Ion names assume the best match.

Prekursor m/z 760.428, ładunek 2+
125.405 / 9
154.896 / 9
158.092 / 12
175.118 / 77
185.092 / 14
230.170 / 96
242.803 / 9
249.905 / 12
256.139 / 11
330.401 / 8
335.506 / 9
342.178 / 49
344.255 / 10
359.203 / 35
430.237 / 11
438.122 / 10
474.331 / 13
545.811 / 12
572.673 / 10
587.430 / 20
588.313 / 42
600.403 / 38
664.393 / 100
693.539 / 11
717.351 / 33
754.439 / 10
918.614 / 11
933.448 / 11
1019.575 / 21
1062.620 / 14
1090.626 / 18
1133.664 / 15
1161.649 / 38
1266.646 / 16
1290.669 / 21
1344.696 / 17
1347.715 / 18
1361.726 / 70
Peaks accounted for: 175.118 -> y1 +R, 359.203 -> y3 +PS, 430.237 -> y4 +A, 588.313 -> y6 +SA, 717.351 -> y7 +E, 587.430 -> b1 +[+229.1629]-K[+229.1629], 1019.575 -> b5, 545.811 -> b6 2+ +A, 1161.649 -> b7 +A, 158.092 -> y1-NH3, 342.178 -> y3-NH3, 230.170 -> cleaved tag
Putative peptide: [+229.1629]-K[+229.1629]SEESAAPSR
Confidence: almost certain, 99%
Modified residues: a TMT 6/10/11-plex tag on the N-terminus and a TMT 6/10/11-plex tag on K1
Formula: C58[13C]8H112N16[15N]2O22
Matched intensity: 47%
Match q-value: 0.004
Source protein: Tyrosine-protein kinase ABL2 (ABL2, P42684)
Protein positions: 836-845
Protein's organism: Homo sapiens
Measured neutral mass: 1518.841 Da
Residues the ladder does not order: S2-E3, P8-S9

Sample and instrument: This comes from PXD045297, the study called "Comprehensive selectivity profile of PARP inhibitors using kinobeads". Sample organism: Homo sapiens. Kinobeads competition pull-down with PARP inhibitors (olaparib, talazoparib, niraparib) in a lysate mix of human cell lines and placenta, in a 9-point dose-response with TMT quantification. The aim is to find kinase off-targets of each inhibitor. Enzyme: trypsin.